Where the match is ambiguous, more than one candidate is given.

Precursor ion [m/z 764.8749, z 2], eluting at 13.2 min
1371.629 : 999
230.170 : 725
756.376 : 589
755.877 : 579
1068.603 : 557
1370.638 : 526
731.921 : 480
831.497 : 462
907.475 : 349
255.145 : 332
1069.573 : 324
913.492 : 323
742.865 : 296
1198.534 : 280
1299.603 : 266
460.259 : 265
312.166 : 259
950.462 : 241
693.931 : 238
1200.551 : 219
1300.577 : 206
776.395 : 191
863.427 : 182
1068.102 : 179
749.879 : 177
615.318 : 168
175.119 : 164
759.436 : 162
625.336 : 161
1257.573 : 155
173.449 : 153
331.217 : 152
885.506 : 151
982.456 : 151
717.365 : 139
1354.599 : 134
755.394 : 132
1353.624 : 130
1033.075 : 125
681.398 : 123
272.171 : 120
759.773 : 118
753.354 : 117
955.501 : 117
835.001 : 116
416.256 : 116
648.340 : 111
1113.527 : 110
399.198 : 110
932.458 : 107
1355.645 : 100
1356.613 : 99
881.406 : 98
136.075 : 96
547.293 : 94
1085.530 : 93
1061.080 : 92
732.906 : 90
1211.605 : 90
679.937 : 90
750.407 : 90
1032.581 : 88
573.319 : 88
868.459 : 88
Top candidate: (+229.16)-TESTQSSYSGPR 0.99
PTMs: a TMT 6/10/11-plex tag on the N-terminus | Monoisotopic mass: 1527.7368 Da | Error: -1.0 ppm | Bonds covered: 11 of 11 | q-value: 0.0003 | Measured neutral mass: 1527.735 Da
Assigned peaks: 136.08 immonium Y; 175.12 y1; 230.17 intact tag; 255.15 y2-NH3; 272.17 y2; 312.17 y3-NH3; 331.22 b1; 399.20 y4-NH3; 460.26 b2; 547.29 b3; 648.34 b4; 753.35 y7; 755.88 precursor-H2O 2+; 756.38 precursor-H2O 2+ 13C; 776.40 b5; 863.43 b6; 881.41 y8; 932.46 b7-H2O; 950.46 b7; 982.46 y9; 1085.53 a8; 1113.53 b8; 1198.53 y11; 1200.55 b9; 1257.57 b10

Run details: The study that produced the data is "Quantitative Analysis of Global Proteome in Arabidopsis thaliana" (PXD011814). Species: Arabidopsis thaliana. Liquid nitrogen grinding, urea lysis, TCA precipitation, trypsin digestion, TMT 6-plex labelling, high pH RP-HPLC into 18 fractions, nanoLC-MS/MS on Q Exactive with EASY-nLC 1000. Experimental condition: material: seedling. The digesting enzyme was trypsin. The fragmentation method was HCD, and the measurements were made on Q Exactive.